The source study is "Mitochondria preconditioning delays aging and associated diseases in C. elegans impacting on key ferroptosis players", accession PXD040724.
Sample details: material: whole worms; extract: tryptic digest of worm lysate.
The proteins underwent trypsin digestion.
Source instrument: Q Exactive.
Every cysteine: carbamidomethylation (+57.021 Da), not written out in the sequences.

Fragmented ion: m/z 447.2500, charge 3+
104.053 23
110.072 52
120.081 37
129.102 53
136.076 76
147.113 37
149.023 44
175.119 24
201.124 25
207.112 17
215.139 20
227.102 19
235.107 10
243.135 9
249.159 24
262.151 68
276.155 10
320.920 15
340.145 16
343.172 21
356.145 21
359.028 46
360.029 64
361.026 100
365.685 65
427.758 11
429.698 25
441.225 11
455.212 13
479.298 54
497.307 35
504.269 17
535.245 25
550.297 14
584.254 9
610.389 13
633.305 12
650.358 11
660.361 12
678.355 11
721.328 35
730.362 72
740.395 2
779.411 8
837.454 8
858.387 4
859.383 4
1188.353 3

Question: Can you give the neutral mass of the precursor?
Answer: 1338.728 Da [(m/z − 1.00728) × 3].

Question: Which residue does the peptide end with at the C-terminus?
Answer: Residue: lysine (K).

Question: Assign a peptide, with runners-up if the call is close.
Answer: KGPLTIPEEVEK
Estimated probability: 90%

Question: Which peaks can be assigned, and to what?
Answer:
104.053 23 n/a
110.072 52 n/a
120.081 37 n/a
129.102 53 y1-H2O
136.076 76 n/a
147.113 37 y1
149.023 44 n/a
175.119 24 n/a
201.124 25 n/a
207.112 17 n/a
215.139 20 n/a
227.102 19 n/a
235.107 10 n/a
243.135 9 n/a
249.159 24 b5++
262.151 68 n/a
276.155 10 y2
320.920 15 n/a
340.145 16 n/a
343.172 21 n/a
356.145 21 internal-PEE
359.028 46 n/a
360.029 64 n/a
361.026 100 n/a
365.685 65 y6++
427.758 11 n/a
429.698 25 n/a
441.225 11 n/a
455.212 13 internal-PEEV
479.298 54 b5-H2O
497.307 35 b5
504.269 17 y4
535.245 25 n/a
550.297 14 n/a
584.254 9 internal-PEEVE
610.389 13 b6
633.305 12 y5
650.358 11 n/a
660.361 12 n/a
678.355 11 n/a
721.328 35 n/a
730.362 72 y6
740.395 2 n/a
779.411 8 n/a
837.454 8 n/a
858.387 4 n/a
859.383 4 n/a
1188.353 3 n/a

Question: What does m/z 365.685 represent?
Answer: m/z 365.685 is identified as y6++, representing the last 6 residues (PEEVEK), charge 2+.

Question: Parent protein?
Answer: Reticulon-like protein (ret-1, G5EDI2), residues 2986 to 2997.